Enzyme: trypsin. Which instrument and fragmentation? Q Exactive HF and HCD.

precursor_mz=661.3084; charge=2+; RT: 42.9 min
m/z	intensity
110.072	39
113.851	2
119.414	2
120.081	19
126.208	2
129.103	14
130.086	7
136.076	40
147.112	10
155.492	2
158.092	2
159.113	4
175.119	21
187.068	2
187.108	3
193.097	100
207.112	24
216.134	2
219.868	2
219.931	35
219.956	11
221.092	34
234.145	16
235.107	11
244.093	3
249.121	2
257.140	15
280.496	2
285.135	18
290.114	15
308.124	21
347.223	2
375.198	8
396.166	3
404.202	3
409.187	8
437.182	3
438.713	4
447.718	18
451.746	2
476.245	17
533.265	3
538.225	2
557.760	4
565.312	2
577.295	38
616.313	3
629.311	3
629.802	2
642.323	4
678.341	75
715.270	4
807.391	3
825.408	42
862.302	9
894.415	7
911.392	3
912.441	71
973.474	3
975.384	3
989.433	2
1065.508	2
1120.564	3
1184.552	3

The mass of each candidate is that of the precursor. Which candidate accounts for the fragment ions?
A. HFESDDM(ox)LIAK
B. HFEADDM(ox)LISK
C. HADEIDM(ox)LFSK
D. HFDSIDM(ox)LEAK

Chosen: B (HFEADDM(ox)LISK). How many b and y ions match? 3 for A, 8 for B, 3 for C and 3 for D.

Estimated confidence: 0.99
Identified fragments: 110.07 (imm. H), 120.08 (imm. F), 129.10 (y1-H2O), 130.09 (y1-NH3), 147.11 (y1), 216.13 (y2-H2O), 234.15 (y2), 257.14 (a2), 285.14 (b2), 347.22 (y3), 396.17 (b3-H2O), 629.31 (parent-CH4SO^2), 715.27 (b6), 862.30 (b7), 911.39 (b8-CH4SO), 975.38 (b8), 1184.55 (y10)